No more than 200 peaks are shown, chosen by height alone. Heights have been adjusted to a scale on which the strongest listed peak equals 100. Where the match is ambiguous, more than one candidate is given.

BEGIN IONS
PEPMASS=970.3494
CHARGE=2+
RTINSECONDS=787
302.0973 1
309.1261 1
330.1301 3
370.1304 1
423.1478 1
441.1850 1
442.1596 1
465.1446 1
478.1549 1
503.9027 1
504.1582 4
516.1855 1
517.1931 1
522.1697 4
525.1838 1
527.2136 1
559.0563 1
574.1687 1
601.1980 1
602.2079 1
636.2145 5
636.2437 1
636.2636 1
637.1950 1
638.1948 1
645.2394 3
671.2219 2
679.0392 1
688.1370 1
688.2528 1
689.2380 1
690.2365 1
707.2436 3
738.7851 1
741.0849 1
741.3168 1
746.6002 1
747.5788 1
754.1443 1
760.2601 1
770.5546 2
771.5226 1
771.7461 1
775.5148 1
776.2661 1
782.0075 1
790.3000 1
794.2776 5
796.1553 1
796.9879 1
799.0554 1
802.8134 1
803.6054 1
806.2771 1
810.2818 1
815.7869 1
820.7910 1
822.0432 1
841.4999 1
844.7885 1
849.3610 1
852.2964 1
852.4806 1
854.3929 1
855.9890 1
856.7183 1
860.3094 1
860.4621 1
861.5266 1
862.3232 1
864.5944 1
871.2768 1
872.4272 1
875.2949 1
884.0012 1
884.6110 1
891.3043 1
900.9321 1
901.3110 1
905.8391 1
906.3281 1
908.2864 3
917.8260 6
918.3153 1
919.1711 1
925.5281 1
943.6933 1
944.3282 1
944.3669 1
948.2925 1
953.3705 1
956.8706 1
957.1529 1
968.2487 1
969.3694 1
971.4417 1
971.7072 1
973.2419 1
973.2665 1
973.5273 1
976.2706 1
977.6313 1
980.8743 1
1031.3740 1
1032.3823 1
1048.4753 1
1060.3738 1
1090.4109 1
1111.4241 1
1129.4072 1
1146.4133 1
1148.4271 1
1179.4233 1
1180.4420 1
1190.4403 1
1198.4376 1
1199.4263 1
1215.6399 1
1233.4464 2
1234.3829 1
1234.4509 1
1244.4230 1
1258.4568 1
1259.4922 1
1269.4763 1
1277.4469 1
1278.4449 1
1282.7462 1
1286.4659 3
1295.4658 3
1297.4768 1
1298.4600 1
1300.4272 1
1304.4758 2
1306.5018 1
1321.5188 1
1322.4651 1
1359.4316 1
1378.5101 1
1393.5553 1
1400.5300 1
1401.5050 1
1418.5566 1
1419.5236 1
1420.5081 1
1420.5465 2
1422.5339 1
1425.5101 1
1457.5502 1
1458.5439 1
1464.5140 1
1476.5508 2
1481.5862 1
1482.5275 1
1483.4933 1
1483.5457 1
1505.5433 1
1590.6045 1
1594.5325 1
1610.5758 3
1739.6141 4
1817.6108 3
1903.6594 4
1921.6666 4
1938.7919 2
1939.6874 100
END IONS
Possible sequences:
#1 EAEEGEDDRDSANGEDDS | very strong, 99%
Modifications: none
Molecular formula: C71H106N22O42
Calculated mass: 1938.6835 Da
Precursor mass error: +0.4 ppm
From protein: Heterogeneous nuclear ribonucleoproteins C1/C2 (HNRNPC, P07910)
Location: 289-306
Observed mass: 1938.684 Da
Order taken from the database: E4-G5
Fragment assignments: 1939.6874 p, 917.8260 b17^2, 636.2145 y6, 794.2776 y8, 504.1582 y5-H2O, 522.1697 y5, 1739.6141 y16, 1286.4659 b12-H2O, 1817.6108 b17-NH3, 1295.4658 y12, 707.2436 y7, 330.1301 b3, 1610.5758 y15, 645.2394 b6, 1304.4758 b12, 1233.4464 b11, 302.0973 int(GED), 860.3094 b16^2, 1401.5050 b13-NH3, 760.2601 b7, 905.8391 y17^2, 1146.4133 b10, 802.8134 b15^2, 891.3043 y9-H2O, 465.1446 y4, 516.1855 b5, 1234.4509 b11+i, 689.2380 y7-H2O, 776.2661 y8-H2O, 1129.4072 b10-NH3, 1458.5439 b14-NH3, 690.2365 y7-H2O+i, 1278.4449 y12-NH3, 1032.3823 b9+i, 875.2949 b8, 1457.5502 b14-H2O, 1031.3740 b9, 1180.4420 y11, 1400.5300 b13-H2O, 1464.5140 y14-NH3, 1277.4469 y12-H2O, 1418.5566 b13

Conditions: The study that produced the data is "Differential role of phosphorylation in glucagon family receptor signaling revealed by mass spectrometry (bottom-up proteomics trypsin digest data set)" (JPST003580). The sample originates from Homo sapiens. Sample details: strain: FreeStyle 293-F; material: cells; treatment: glucagon (1-29); dose: 1 µM; time: 10 min. The protease used was trypsin.